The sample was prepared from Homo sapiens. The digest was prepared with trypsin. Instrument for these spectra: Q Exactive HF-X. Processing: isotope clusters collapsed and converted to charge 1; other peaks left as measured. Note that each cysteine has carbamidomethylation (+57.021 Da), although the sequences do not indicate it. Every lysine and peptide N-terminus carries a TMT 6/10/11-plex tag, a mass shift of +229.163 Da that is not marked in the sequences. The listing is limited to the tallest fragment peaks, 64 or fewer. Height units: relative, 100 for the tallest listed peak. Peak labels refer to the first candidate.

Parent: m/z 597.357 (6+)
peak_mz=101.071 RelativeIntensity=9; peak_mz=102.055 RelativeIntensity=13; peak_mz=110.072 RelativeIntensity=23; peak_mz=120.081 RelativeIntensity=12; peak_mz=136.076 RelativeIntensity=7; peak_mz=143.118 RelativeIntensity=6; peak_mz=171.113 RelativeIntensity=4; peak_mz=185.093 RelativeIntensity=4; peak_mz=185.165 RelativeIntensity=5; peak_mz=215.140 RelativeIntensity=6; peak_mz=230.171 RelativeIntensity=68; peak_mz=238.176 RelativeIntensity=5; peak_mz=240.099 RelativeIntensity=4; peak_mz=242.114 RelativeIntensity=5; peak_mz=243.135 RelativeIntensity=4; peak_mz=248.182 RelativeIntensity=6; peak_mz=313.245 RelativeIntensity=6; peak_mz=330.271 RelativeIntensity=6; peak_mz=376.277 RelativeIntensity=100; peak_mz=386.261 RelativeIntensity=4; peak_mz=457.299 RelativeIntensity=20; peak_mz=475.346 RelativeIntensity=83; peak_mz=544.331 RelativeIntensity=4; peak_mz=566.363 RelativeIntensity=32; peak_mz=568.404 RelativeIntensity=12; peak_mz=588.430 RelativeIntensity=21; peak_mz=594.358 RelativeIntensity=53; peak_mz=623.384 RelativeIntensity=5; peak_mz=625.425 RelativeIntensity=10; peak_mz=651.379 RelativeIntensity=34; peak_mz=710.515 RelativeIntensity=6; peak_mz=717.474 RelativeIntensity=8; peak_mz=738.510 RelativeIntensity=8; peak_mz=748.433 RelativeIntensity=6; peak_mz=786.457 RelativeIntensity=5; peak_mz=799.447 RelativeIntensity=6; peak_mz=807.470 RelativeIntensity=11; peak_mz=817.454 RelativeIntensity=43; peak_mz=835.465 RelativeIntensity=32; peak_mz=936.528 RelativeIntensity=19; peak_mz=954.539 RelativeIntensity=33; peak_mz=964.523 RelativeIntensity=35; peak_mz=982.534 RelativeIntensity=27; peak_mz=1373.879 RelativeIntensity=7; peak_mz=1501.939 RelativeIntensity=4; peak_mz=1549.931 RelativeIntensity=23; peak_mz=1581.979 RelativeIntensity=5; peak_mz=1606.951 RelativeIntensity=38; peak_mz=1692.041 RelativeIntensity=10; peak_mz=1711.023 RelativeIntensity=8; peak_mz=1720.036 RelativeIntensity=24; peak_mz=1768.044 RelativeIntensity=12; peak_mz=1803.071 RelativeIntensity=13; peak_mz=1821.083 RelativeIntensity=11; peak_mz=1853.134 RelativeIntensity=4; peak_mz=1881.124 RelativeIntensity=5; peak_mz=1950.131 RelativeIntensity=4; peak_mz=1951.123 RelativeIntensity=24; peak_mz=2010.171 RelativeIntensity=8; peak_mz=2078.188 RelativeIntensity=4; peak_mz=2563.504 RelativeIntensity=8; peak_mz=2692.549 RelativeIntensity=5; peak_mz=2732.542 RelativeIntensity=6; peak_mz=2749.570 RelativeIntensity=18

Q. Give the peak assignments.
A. y1 376.277, y2 475.346, y2++ 238.176, y3 588.430, y4 717.474, y8 1373.879, y9 1501.939, b3 457.299, b4 594.358, b5 651.379, b6 748.433, b7 835.465, b8 982.534, b11 1549.931, b12 1606.951, b13 1720.036, b14 1821.083, b15 1950.131, b16 2078.188, b18 2563.504, b19 2692.549, b20 2749.570, b7-H2O 817.454, b8-H2O 964.523, b14-H2O 1803.071, b20-NH3 2732.542, a4 566.363, a5 623.384, a7 807.470, a8 954.539, a13 1692.041, internal GI-CO 143.118, internal GI 171.113, internal PS 185.093, internal IT 215.140, internal GPS 242.114, internal LE 243.135, internal KEG 544.331, internal PLK 568.404, internal PLKG 625.425, internal PLKGI 738.510, Q immonium 101.071, E immonium 102.055, H immonium 110.072, F immonium 120.081, tag ion 230.171

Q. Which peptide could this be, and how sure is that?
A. LGGHGPSFPLKGITEQQKEGLEIVK (secure)

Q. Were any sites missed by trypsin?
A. The number of missed sites is 2: after K11 and K18.

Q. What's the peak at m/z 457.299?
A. m/z 457.299 is b3: the first 3 residues (LGG), charge 1+.

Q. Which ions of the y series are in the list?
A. y1, y2, y3, y4, y8 and y9.

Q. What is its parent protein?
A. X-ray repair cross-complementing protein 5 (XRCC5, P13010), residues 185 to 209.